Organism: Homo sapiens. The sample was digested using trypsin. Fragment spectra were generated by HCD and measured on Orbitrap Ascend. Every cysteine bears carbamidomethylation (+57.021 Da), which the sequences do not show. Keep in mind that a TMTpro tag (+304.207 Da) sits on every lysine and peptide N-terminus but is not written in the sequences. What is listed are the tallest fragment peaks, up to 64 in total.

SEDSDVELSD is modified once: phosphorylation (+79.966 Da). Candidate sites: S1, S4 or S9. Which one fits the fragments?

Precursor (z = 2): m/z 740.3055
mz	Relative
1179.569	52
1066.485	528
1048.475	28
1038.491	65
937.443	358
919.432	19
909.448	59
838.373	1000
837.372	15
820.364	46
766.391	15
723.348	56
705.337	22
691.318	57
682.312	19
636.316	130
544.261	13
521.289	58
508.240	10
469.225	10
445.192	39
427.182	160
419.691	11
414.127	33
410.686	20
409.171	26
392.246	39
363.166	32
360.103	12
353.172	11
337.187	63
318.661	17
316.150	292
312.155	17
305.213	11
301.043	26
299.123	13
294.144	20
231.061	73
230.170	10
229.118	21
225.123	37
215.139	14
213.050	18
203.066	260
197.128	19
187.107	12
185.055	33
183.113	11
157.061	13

Placement on S9 fits b5 at 838.373, b6 at 937.443 and b7 at 1066.485; placement on S4 does not. Ion(s) b5 at 838.373, b6 at 937.443 and b7 at 1066.485: match for S9, no match for S1. The modification resides on S9; written in full, SEDSDVELS[Phospho]D.

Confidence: 0.99
Labelled peaks:
- y2-H3PO4, 203.066
- VE internal, 229.118
- y2, 301.043
- cleaved tag, 305.213
- y3-H3PO4, 316.150
- b1, 392.246
- y3, 414.127
- y4-H3PO4, 445.192
- b2, 521.289
- y5-H3PO4, 544.261
- b3, 636.316
- prec-H3PO4(2+), 691.318
- b4-H2O, 705.337
- b4, 723.348
- b5-H2O, 820.364
- b5, 838.373
- a6, 909.448
- b6-H2O, 919.432
- b6, 937.443
- a7, 1038.491
- b7-H2O, 1048.475
- b7, 1066.485
- b8, 1179.569